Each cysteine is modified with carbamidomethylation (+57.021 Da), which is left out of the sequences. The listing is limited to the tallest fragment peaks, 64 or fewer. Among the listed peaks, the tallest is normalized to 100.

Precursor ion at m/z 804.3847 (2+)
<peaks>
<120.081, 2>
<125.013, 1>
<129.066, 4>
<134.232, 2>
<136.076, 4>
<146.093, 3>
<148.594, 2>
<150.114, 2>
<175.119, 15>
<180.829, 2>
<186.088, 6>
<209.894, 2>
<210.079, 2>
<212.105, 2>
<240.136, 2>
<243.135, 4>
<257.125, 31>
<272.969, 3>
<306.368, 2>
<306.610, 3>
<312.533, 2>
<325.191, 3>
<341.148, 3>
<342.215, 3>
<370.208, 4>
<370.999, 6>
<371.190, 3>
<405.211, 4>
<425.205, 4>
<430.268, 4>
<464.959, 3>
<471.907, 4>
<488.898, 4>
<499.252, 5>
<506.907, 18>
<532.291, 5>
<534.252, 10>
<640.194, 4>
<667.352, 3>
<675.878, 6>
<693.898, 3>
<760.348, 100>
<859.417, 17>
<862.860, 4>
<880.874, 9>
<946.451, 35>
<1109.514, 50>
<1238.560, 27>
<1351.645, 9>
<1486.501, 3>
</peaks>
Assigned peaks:
ion	m/z
y1 +R	175.119
y3 +TE	405.211
y4 +E	534.252
y6 +PE	760.348
y7 +V	859.417
y8 +S	946.451
y9 +Y	1109.514
y10 +E	1238.560
y11 +L	1351.645
b2 +AG	129.066
b3 +Q	257.125
b4 +L	370.208
b5 +E	499.252
a4	342.215
internal GQ	186.088
internal LE	243.135
internal QLE	371.190
imm(Y)	136.076
Best hit: AGQLEYSVPEETER
Est. probability: 99%
PTMs: none | Theoretical neutral mass: 1606.7475 Da | Error: +4.6 ppm | Bond coverage: 10 of 13 | Protein: Protocadherin alpha-C1 (PCDHAC1, Q9H158) | Taxon: Homo sapiens | Neutral mass: 1606.755 Da | Residues whose order the peaks leave open: A1-G2, P9-E10, T12-E13

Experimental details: Sample source (organism): Homo sapiens. Fragmentation = HCD.